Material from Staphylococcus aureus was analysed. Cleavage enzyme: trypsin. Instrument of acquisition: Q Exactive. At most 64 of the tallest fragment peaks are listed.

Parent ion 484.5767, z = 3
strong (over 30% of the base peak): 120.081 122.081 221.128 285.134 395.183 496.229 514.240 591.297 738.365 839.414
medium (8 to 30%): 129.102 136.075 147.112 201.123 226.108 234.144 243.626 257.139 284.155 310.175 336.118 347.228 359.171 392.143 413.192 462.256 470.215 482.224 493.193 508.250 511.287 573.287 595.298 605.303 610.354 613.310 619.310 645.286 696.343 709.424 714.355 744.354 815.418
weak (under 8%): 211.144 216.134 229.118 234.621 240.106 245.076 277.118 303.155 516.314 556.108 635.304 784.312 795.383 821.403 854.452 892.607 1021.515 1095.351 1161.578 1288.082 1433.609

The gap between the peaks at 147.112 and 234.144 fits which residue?
Spacing 87.032 -> serine (S), residue mass 87.032.

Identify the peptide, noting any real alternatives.
* HFQTVTFEDLSK (prob. 99%)

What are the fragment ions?
y(1)+ at 147.112, y(2)+ at 234.144, y(3)+ at 347.228, y(4)+ at 462.256, y(5)+ at 591.297, y(6)+ at 738.365, y(7)+ at 839.414, b(2)+ at 285.134, b(3)+ at 413.192, b(4)+ at 514.240, b(5)+ at 613.310, b(6)+ at 714.355, y(1)-H2O+ at 129.102, y(2)-H2O+ at 216.134, y(5)-H2O+ at 573.287, y(7)-H2O+ at 821.403, y(9)-H2O+ at 1021.515, b(3)-H2O+ at 395.183, b(4)-H2O+ at 496.229, b(5)-H2O+ at 595.298, b(6)-H2O+ at 696.343, a(2)+ at 257.139, internal TV at 201.123, internal DL at 229.118, internal ED at 245.076, internal FE at 277.118, internal FED at 392.143, internal TFED at 493.193, immonium F at 120.081

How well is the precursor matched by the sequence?
Error in ppm: -0.7 (calculated m/z 484.5770).

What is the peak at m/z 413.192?
The ion b(3)+ gives the peak at m/z 413.192; it corresponds to the first 3 residues (HFQ), charge 1+.

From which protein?
Formimidoylglutamase (hutG, P63570), residues 25 to 36.

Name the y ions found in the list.
y1, y2, y3, y4, y5, y6 and y7.